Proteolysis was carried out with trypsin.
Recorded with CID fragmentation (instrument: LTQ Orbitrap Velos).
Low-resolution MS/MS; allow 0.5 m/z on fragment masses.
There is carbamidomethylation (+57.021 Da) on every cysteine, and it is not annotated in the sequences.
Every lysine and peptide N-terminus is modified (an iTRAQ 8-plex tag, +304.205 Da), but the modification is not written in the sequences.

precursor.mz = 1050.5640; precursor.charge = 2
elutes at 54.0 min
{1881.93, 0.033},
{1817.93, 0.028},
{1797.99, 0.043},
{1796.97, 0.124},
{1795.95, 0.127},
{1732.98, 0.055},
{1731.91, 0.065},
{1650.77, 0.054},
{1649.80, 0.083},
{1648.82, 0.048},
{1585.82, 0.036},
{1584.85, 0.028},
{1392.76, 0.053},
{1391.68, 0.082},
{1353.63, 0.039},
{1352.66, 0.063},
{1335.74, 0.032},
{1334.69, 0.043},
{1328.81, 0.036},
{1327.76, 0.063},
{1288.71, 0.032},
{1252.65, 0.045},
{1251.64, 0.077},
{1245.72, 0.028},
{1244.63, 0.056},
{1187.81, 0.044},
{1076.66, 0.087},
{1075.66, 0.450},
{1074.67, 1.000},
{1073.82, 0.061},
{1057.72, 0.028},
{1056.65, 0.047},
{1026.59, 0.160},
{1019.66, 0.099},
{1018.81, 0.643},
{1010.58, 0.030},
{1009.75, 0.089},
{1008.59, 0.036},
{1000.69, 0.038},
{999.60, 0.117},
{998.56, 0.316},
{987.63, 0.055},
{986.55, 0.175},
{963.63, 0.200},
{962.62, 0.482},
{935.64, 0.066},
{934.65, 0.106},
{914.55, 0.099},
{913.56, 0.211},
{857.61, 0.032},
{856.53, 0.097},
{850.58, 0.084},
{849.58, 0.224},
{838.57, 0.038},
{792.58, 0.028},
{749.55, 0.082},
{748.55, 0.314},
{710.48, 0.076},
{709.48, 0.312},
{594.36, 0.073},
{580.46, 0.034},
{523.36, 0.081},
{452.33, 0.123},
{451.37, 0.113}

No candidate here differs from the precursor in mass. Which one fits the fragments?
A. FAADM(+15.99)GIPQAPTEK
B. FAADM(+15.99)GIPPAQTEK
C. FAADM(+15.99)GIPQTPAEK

C: FAADM(+15.99)GIPQTPAEK.

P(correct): 0.99
Assigned peaks:
mz,ion
451.37,y1
452.33,b1
523.36,b2
580.46,y2
709.48,b4
710.48,b4 M+1
748.55,y4
749.55,y4 M+1
838.57,b5-H2O
849.58,y5
850.58,y5 M+1
856.53,b5
857.61,b5 M+1
913.56,b6
914.55,b6 M+1
998.56,a7
1008.59,b7-H2O
1026.59,b7
1056.65,y7-H2O
1074.67,y7
1075.66,y7 M+1
1187.81,y8
1251.64,b9
1252.65,b9 M+1
1334.69,b10-H2O
1352.66,b10
1353.63,b10 M+1
1391.68,y10
1392.76,y10 M+1
1648.82,y13
1649.80,b13
1650.77,b13 M+1